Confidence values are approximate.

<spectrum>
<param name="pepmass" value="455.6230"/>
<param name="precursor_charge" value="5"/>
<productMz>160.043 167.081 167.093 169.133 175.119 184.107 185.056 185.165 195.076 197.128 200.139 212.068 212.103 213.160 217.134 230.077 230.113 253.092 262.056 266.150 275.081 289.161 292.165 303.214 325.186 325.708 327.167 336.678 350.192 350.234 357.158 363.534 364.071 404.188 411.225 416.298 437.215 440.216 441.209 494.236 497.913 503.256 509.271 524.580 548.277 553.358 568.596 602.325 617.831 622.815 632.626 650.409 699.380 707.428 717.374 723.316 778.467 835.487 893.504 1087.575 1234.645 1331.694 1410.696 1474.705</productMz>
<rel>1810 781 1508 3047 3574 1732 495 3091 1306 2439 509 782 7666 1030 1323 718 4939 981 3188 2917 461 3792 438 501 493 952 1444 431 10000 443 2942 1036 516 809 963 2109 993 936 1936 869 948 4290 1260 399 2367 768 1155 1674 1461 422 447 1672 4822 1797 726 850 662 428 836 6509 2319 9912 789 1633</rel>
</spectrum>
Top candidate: TQPNLDNC[+57.0215]PFH[+57.0215]DQPHLKR
Conf.: likely
Peak labels:
  175.119 y(1)
  200.139 y(3)-NH3(2+)
  212.103 b(2)-H2O
  230.077 DN internal
  230.113 b(2)
  275.081 NC[+57.0215] internal
  303.214 y(2)
  325.186 PNL internal
  325.708 y(5)(2+)
  327.167 b(3)
  416.298 y(3)
  440.216 PNLD internal
  441.209 b(4)
  497.913 y(11)(3+)
  553.358 y(4)
  617.831 y(9)(2+)
  650.409 y(5)
  778.467 y(6)
  893.504 y(7)
  1087.575 y(8)
  1234.645 y(9)
  1331.694 y(10)
  1474.705 y(11)-NH3

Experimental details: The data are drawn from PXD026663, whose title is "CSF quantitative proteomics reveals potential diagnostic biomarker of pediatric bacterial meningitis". The sample material stems from Homo sapiens. Experimental condition: material: cerebrospinal fluid. The digesting enzyme was trypsin. MS/MS acquired on Q Exactive. The software merged each recognised isotope cluster into one peak at charge 1.